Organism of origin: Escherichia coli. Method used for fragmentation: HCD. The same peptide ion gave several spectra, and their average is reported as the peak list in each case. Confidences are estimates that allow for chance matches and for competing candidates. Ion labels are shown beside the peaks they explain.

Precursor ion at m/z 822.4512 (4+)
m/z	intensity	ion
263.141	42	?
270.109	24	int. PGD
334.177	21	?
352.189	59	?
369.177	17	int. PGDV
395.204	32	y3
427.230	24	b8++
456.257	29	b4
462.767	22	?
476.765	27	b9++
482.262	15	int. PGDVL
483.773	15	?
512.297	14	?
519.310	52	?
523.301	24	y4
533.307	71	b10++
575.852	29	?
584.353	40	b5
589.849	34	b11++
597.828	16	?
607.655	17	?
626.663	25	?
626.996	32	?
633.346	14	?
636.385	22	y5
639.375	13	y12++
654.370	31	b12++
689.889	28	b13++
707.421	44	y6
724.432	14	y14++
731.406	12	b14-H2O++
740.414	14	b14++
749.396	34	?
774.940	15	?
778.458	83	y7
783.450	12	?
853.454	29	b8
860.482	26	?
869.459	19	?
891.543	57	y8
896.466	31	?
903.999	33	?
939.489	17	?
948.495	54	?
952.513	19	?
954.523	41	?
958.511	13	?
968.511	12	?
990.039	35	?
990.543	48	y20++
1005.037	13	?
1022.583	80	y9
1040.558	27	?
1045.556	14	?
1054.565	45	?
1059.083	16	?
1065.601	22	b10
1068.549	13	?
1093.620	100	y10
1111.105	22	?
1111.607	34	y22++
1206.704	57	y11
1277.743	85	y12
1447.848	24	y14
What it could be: {"RGEIKPGDVLIEATSGN[Deamidated]TGIALAMIAALKGYR": "firm, 99%"}
Elemental formula: C144H244N40O45S
Protein: Cysteine synthase B (cysM, P16703)